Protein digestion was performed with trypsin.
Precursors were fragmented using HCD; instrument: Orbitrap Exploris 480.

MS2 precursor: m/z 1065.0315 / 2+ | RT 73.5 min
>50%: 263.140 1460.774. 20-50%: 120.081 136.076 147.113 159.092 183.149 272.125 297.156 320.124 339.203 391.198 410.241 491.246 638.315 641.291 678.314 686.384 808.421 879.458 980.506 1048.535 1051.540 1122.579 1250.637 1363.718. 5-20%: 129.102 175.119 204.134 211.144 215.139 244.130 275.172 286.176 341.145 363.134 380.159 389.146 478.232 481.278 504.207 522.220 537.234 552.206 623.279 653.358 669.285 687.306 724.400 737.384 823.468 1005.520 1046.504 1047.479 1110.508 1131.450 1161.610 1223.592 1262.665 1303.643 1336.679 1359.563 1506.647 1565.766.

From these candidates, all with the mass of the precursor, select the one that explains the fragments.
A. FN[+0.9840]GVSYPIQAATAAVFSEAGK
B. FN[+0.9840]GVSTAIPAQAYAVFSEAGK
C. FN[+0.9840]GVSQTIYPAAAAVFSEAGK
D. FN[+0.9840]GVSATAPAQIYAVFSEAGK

A = FN[+0.9840]GVSYPIQAATAAVFSEAGK.

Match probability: 0.98
Matched peaks:
y1: 147.113
y2: 204.134
y3: 275.172
y5: 491.246
y6: 638.315
y7: 737.384
y8: 808.421
y9: 879.458
y10: 980.506
y11: 1051.540
y12: 1122.579
y13: 1250.637
y14: 1363.718
y15: 1460.774
b3: 320.124
b6: 669.285
y1-H2O: 129.102
b13-H2O: 1303.643
a6: 641.291
int GVS: 244.130
int N[+0.9840]GV: 272.125
int PIQ: 339.203
int PIQA: 410.241
int PIQAA: 481.278
immonium F: 120.081
immonium Y: 136.076